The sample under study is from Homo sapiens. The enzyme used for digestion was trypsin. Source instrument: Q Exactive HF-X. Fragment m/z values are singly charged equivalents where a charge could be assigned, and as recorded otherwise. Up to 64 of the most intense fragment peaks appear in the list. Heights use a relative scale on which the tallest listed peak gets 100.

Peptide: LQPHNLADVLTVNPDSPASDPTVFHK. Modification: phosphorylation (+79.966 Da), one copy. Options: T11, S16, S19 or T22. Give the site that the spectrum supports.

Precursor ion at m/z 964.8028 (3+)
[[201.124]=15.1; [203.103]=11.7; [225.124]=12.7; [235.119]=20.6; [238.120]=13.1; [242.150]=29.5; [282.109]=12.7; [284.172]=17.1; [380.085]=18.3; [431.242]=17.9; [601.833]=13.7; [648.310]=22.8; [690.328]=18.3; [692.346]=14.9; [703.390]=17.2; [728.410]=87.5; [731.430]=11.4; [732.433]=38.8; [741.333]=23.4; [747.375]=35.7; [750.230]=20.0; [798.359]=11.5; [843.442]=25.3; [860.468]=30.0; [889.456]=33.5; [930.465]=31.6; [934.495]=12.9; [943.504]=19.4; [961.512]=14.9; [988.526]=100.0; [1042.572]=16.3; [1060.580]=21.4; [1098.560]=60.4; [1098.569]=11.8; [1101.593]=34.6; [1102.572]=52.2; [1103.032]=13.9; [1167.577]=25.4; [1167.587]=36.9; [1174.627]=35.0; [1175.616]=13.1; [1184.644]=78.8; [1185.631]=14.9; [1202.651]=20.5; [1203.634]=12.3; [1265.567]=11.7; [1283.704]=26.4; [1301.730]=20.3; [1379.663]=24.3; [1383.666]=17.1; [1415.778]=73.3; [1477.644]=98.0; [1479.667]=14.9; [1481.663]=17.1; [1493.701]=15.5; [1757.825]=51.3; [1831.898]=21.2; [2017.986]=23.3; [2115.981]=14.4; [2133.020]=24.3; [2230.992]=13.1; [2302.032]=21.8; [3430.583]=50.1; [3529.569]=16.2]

The site of modification is S16; the peptide is LQPHNLADVLTVNPDS[Phospho]PASDPTVFHK. Ion(s) y8 at 930.465 and y10 at 1098.560: match for S16, no match for S19. When tested against b11 at 1202.651, b13 at 1415.778 and y13 at 1477.644, the placement at S16 holds and the placement at T11 does not. Putting the modification on S16 matches y6 at 728.410, y8 at 930.465 and y10 at 1098.560; putting it on T22 does not.

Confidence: firm, 99%
Ions assigned: internal TV (201.124), b2-NH3 (225.124), internal PH (235.119), b2 (242.150), y2 (284.172), internal PDS[Phospho] (380.085), y3 (431.242), b11++ (601.833), internal PHNLAD (648.310), y13-H3PO4++ (690.328), b6 (703.390), y6 (728.410), y7 (843.442), b8 (889.456), y8 (930.465), b9 (988.526), y10 (1098.560), b10 (1101.593), y11-H3PO4 (1167.577), b11-H2O (1184.644), b11-NH3 (1185.631), b11 (1202.651), y11 (1265.567), b12-H2O (1283.704), b12 (1301.730), y13-H3PO4 (1379.663), b13 (1415.778), y13 (1477.644), y14-H3PO4 (1493.701)